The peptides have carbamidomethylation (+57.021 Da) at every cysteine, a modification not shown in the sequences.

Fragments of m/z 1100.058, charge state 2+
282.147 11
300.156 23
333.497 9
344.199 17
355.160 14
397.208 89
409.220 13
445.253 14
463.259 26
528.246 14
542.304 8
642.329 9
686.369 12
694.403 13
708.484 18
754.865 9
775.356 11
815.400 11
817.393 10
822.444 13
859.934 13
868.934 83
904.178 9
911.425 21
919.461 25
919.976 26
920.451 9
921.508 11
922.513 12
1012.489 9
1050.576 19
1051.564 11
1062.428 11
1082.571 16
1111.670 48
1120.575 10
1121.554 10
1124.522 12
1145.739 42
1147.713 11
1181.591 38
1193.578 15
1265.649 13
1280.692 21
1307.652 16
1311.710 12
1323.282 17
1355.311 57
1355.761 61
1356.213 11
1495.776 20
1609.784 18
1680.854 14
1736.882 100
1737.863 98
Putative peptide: FTITPGSNTVMEVQATLFSR
Reliability: 90%
PTMs: none
Theoretical neutral mass: 2198.1042 Da
Explained intensity: 36%
Backbone bonds with an ion: 9 of 19
Species: Myxococcus xanthus
Precursor neutral mass: 2198.101 Da
Fragment assignments:
* 1736.882 = y_16
* 868.934 = y_16(2+)
* 1181.591 = y_10
* 463.259 = b_4
* 919.461 = b_9
* 1280.692 = y_11
* 1495.776 = y_13
* 1050.576 = y_9
* 344.199 = b_3-H2O
* 445.253 = b_4-H2O
* 409.220 = y_3
* 859.934 = y_16-H2O(2+)
* 822.444 = y_7
* 694.403 = y_6
* 922.513 = y_8 iso1
* 686.369 = b_7-H2O
* 921.508 = y_8
* 542.304 = b_5-H2O

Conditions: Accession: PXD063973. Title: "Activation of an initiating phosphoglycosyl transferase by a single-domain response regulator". Biological source: Myxococcus xanthus DK 1622. Recorded for this sample: strain: DK1622 background; material: cells. Proteolysis: trypsin. The instrument in this experiment was Orbitrap Exploris 480; ions were fragmented by HCD.